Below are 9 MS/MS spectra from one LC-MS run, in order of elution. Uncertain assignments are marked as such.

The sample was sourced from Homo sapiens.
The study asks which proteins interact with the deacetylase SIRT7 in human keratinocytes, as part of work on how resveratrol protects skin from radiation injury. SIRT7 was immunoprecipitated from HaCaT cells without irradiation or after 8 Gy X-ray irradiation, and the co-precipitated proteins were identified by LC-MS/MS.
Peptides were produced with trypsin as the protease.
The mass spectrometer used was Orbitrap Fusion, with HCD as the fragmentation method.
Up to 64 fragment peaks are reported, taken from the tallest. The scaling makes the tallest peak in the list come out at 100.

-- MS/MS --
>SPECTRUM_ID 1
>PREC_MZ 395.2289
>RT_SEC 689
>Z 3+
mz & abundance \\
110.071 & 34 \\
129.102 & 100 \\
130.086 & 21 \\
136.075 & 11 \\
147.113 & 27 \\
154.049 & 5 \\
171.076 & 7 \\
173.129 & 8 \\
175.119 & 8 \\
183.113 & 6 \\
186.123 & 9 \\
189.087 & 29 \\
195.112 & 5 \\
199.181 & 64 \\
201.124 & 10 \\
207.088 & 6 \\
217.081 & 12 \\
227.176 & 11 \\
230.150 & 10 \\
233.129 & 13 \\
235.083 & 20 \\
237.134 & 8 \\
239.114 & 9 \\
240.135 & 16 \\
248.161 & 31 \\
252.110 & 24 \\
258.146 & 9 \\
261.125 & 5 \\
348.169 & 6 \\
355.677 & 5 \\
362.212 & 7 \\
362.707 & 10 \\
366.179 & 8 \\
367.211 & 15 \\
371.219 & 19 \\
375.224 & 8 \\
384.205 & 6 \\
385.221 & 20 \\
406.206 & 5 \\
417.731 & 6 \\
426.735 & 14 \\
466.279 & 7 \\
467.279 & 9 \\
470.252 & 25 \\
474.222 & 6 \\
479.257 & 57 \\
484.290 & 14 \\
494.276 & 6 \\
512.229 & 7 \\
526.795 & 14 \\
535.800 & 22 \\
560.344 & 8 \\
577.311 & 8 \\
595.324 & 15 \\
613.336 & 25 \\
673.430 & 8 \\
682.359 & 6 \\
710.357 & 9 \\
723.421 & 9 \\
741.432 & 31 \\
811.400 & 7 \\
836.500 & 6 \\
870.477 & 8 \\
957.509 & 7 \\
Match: LLSEKEVHTK (99%)
Ion assignments: 110.071 H immonium; 129.102 y1-H2O+; 130.086 y1-NH3+; 147.113 y1+; 173.129 internal-LS-CO; 183.113 internal-LS-H2O; 189.087 internal-SE-CO; 199.181 a2+; 201.124 internal-LS; 217.081 internal-SE; 227.176 b2+; 230.150 y2-H2O+; 237.134 internal-VH; 239.114 internal-HT; 240.135 internal-EK-H2O; 248.161 y2+; 258.146 internal-EK; 348.169 internal-EVH-H2O; 362.212 y6-H2O++; 362.707 y6-NH3++; 366.179 internal-EVH; 367.211 y3-H2O+; 371.219 y6++; 385.221 y3+; 426.735 y7-H2O++; 466.279 y4-H2O+; 470.252 y8-H2O++; 474.222 internal-SEKE; 479.257 y8++; 484.290 y4+; 494.276 internal-KEVH; 526.795 y9-H2O++; 535.800 y9++; 595.324 y5-H2O+; 613.336 y5+; 723.421 y6-H2O+; 741.432 y6+; 870.477 y7+; 957.509 y8+

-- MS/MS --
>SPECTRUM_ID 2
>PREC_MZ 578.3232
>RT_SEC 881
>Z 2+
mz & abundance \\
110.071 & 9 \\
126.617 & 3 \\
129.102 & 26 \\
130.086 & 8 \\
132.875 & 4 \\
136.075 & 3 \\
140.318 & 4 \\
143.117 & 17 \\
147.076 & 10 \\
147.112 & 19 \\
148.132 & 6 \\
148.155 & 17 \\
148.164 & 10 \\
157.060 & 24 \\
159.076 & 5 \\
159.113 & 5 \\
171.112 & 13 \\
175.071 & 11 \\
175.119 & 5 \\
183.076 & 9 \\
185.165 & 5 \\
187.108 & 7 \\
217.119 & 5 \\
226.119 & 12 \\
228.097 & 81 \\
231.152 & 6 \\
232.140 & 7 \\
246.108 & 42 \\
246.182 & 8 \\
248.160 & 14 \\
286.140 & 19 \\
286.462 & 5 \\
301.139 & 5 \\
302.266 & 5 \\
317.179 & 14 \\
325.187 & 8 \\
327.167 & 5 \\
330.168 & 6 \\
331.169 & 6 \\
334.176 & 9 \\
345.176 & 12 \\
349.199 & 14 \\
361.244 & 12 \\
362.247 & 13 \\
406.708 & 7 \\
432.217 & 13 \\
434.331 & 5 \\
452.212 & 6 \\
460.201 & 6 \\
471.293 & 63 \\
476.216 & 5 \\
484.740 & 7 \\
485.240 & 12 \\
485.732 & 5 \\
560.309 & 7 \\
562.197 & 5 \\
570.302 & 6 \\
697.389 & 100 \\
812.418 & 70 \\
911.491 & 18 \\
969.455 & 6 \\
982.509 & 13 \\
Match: KKDSPEPQVK (90%)
Ion assignments: 129.102 y1-H2O+; 130.086 y1-NH3+; 147.112 y1+; 246.182 y2+; 325.187 internal-PQV; 334.176 b6-H2O++; 349.199 y6++; 452.212 internal-PEPQ; 471.293 y4+; 697.389 y6+

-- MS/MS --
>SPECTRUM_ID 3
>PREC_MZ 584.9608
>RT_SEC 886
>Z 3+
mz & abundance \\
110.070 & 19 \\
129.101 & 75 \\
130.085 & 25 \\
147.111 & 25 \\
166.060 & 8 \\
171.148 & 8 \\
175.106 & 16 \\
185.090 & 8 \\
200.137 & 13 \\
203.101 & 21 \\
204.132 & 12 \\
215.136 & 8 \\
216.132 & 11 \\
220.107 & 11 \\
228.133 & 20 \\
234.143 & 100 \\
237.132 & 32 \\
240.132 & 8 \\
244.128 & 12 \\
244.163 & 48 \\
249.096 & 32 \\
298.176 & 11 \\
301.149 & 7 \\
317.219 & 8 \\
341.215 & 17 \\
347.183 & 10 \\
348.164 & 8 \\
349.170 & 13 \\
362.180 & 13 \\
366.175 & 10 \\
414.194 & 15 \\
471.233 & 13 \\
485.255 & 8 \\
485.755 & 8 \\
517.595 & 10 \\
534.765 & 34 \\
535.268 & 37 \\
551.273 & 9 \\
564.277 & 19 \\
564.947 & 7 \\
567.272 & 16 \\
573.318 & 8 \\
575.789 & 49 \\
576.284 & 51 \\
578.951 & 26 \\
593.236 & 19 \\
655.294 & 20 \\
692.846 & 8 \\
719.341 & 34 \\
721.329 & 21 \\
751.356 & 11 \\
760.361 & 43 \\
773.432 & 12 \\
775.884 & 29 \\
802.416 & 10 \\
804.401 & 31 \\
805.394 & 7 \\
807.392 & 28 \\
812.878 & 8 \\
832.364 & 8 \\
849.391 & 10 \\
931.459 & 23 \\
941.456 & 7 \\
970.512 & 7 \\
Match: TTIKEISMQKEDDSK (99%)
Ion assignments: 129.101 y1-H2O+; 130.085 y1-NH3+; 147.111 y1+; 175.106 a2+; 185.090 b2-H2O+; 203.101 b2+; 216.132 y2-H2O+; 234.143 y2+; 298.176 b3-H2O+; 349.170 y3+; 551.273 y14+++; 573.318 b5+; 578.951 precursor-H2O+++; 593.236 y5+; 655.294 y11++; 719.341 y12++; 721.329 y6+; 751.356 b13-H2O++; 760.361 b13++; 773.432 b7+; 775.884 y13++; 832.364 y7-NH3+; 849.391 y7+

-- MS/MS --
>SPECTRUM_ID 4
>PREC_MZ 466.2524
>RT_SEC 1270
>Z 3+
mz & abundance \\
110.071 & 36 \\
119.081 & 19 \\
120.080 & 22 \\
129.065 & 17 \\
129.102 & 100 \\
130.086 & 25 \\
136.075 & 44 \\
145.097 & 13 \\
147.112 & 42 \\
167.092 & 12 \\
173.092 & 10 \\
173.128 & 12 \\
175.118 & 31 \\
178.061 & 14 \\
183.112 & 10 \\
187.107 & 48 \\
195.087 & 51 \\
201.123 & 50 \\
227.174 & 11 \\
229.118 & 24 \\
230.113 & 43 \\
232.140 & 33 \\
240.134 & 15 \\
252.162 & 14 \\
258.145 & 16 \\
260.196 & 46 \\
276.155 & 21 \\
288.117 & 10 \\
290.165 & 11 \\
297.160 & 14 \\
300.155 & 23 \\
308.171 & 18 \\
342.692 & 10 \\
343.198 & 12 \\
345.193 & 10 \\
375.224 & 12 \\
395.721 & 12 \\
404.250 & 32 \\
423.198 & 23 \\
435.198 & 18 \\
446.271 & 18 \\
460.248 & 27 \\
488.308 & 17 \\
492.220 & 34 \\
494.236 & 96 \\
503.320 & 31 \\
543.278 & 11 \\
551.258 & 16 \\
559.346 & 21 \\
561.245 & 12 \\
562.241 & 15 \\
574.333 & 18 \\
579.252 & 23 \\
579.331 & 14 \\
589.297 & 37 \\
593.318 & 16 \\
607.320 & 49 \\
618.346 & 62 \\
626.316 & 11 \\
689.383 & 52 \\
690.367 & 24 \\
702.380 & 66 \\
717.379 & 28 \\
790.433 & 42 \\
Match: GHLDALTADVKEK (99%)
Ion assignments: 110.071 H immonium; 129.102 y1-H2O+; 130.086 y1-NH3+; 145.097 internal-TA-CO; 147.112 y1+; 167.092 a2+; 173.092 internal-TA; 195.087 b2+; 201.123 internal-LD-CO; 229.118 internal-LD; 252.162 y4++; 258.145 y2-H2O+; 276.155 y2+; 288.117 internal-TAD; 290.165 b3-H2O+; 300.155 internal-LDA; 308.171 b3+; 343.198 internal-DVK; 345.193 y6++; 395.721 y7++; 404.250 y3+; 423.198 b4+; 460.248 precursor-H2O+++; 494.236 b5+; 503.320 y4+; 593.318 y11-NH3++; 607.320 b6+; 618.346 y5+; 689.383 y6+; 790.433 y7+

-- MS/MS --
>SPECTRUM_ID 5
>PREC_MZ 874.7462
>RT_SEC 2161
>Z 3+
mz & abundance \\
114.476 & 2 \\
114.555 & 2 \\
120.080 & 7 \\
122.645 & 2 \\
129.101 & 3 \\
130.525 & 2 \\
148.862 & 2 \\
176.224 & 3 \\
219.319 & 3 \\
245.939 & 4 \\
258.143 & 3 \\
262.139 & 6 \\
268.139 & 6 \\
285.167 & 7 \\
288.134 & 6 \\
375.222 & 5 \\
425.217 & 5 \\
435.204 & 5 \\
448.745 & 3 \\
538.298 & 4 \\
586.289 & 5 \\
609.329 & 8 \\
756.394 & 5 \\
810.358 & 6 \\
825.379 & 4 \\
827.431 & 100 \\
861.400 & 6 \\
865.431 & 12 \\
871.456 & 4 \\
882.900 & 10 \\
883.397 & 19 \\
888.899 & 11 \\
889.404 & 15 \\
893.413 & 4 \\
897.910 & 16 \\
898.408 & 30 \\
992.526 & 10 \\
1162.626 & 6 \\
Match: M(ox)ADQLTEEQVTEFKEAFSLFDK (60%) or none of these (40%)
Ion assignments: 120.080 F immonium; 129.101 y1-H2O+; 258.143 internal-KE; 262.139 y2+; 609.329 y5+; 756.394 y6+; 825.379 b14-NH3++; 827.431 y7+; 889.404 b15-H2O++; 898.408 b15++

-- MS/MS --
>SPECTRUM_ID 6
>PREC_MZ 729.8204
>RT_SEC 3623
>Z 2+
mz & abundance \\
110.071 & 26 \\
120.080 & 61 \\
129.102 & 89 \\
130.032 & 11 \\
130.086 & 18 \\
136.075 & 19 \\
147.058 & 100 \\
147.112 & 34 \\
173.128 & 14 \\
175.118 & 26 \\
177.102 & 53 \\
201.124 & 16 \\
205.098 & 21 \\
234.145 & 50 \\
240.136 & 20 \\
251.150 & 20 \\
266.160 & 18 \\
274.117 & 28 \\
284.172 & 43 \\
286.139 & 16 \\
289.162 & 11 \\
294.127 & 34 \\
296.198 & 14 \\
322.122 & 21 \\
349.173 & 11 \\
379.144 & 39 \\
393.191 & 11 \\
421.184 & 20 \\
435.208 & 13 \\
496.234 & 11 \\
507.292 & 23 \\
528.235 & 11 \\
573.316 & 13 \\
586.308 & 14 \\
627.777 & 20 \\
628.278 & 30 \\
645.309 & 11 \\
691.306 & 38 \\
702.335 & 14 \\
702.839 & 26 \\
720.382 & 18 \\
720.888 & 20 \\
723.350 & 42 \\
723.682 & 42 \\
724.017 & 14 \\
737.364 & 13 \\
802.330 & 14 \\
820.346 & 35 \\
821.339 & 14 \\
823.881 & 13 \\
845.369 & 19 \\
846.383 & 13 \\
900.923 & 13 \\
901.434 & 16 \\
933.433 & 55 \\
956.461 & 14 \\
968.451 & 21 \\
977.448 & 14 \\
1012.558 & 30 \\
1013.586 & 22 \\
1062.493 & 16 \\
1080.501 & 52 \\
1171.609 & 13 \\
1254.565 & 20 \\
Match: GFC[+71.0371]FLEYEDHK (90%)
Ion assignments: 110.071 H immonium; 120.080 F immonium; 129.102 y1-H2O+; 130.086 y1-NH3+; 136.075 Y immonium; 147.112 y1+; 177.102 a2+; 205.098 b2+; 266.160 y2-H2O+; 284.172 y2+; 379.144 b3+; 435.208 internal-C[+71.0371]FL; 627.777 y9++; 628.278 y9++ isotope; 691.306 y5+; 802.330 y6-H2O+; 820.346 y6+; 933.433 y7+; 1062.493 y8-H2O+; 1080.501 y8+

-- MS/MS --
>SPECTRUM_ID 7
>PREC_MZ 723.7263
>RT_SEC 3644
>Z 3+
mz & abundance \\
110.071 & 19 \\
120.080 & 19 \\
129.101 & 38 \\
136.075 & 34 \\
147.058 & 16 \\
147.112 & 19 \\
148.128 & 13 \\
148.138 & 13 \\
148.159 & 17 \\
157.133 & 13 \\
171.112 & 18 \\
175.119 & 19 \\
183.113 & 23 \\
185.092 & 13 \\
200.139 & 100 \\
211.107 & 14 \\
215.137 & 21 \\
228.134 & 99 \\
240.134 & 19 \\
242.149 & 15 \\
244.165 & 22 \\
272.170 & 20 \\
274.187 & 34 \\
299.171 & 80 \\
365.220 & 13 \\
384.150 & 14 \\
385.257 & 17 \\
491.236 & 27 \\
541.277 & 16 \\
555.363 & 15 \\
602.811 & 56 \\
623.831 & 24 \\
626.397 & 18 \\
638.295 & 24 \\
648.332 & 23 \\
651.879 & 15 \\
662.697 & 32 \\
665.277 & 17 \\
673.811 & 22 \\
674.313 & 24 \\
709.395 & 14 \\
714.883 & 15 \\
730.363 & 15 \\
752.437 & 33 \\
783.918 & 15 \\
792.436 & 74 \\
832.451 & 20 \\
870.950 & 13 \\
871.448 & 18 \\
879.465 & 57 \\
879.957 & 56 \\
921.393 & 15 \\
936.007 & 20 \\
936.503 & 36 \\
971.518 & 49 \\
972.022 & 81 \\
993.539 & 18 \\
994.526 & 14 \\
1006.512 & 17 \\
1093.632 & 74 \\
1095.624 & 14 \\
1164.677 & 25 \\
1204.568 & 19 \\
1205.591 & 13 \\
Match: NLALC[+71.0371]PANHAPLQEAAVIPR (90%)
Ion assignments: 110.071 H immonium; 171.112 internal-AV; 175.119 y1+; 200.139 a2+; 211.107 b2-NH3+; 228.134 b2+; 242.149 internal-LQ; 272.170 y2+; 299.171 b3+; 385.257 y3+; 491.236 internal-PANHA; 555.363 y5+; 626.397 y6+; 783.918 y15-NH3++; 792.436 y15++; 870.950 y16-NH3++; 871.448 y16-NH3++ isotope; 879.465 y16++; 936.007 y17++; 936.503 y17++ isotope; 971.518 y18++; 972.022 y18++ isotope; 1093.632 y10+; 1164.677 y11+

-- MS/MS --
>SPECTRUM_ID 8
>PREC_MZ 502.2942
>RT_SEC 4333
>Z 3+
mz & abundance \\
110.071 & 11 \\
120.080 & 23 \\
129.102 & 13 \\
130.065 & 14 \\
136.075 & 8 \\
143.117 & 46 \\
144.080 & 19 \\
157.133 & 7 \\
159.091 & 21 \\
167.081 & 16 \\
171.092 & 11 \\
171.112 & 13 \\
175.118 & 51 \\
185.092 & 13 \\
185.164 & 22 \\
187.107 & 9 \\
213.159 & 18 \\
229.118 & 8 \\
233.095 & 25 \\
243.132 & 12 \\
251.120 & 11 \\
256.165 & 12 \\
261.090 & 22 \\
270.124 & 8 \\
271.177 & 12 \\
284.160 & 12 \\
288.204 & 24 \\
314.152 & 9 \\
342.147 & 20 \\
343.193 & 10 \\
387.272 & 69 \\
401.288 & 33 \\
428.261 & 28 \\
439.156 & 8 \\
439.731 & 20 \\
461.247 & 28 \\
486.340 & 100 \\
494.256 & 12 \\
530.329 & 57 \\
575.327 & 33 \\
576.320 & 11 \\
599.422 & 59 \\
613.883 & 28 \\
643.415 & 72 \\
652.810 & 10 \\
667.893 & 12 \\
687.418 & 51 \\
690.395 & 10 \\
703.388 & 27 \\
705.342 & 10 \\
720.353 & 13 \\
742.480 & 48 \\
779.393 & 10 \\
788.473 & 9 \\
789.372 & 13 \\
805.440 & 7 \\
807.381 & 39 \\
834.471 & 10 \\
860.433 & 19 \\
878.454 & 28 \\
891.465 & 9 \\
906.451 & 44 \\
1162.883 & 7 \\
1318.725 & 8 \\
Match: MFLRGDSVIVVLR (99%)
Ion assignments: 120.080 F immonium; 175.118 y1+; 251.120 a2+; 271.177 y2-NH3+; 288.204 y2+; 387.272 y3+; 486.340 y4+; 599.422 y5+; 613.883 y11++; 687.418 y12++; 720.353 b6+; 789.372 b7-H2O+; 807.381 b7+; 878.454 a8+; 906.451 b8+

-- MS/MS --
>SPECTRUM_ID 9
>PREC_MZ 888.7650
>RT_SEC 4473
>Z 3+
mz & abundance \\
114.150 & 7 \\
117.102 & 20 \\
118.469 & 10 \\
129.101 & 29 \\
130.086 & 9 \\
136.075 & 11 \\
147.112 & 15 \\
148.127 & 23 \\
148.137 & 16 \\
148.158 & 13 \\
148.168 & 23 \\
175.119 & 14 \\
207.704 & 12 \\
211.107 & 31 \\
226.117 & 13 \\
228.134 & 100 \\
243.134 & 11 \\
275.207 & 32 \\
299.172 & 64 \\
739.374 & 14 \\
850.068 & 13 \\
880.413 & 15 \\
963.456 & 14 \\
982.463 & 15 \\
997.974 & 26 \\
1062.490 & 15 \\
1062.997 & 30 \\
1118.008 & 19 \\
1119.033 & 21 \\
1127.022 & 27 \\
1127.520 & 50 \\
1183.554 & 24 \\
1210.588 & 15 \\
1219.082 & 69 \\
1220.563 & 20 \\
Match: NLASIGEKWEDPNVEDQHKNQGR (90%) or VQALEEANNDLENKIQDWYDKK isolated at M+1 (10%)
Ion assignments for the first candidate: 175.119 y1+; 211.107 b2-NH3+; 228.134 b2+; 299.172 b3+; 963.456 b17++; 982.463 y8+; 1183.554 y20++; 1210.588 y10+; 1219.082 y21++